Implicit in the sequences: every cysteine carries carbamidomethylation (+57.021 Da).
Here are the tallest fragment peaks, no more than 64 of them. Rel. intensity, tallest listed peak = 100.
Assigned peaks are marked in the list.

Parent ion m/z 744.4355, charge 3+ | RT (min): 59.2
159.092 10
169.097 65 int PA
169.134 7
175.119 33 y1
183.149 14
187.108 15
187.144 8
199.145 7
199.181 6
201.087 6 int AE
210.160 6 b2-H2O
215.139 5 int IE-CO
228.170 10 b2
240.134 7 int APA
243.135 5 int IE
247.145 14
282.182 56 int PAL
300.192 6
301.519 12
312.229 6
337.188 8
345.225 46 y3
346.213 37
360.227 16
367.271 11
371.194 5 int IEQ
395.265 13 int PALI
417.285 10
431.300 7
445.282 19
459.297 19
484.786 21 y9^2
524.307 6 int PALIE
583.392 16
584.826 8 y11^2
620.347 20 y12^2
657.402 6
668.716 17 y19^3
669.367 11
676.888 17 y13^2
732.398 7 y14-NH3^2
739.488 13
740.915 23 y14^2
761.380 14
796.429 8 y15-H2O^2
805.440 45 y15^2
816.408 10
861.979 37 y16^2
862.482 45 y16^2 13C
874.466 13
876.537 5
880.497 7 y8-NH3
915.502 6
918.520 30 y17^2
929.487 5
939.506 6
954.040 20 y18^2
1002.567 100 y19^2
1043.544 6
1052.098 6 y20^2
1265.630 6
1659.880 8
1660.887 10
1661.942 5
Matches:
1) KVPALIEQLAAEAPARIDAVR (99%)
Modifications: none | Calculated mass: 2230.2798 Da | Precursor mass error: +2.2 ppm | Explained intensity: 64% | Bonds covered: 13 of 20 | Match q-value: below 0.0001 | Precursor neutral mass: 2230.285 Da | Order not fixed by the main ion series: A11-E12, A13-D18, A19-V20

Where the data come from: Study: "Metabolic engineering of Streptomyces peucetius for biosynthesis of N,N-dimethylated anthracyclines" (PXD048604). The sample derives from Streptomyces peucetius subsp. caesius. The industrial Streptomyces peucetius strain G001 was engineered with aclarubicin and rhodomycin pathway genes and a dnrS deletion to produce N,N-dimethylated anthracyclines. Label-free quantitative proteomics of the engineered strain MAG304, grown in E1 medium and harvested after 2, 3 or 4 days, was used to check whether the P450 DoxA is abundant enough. Digested with trypsin. Spectra were recorded on Q Exactive HF using HCD fragmentation.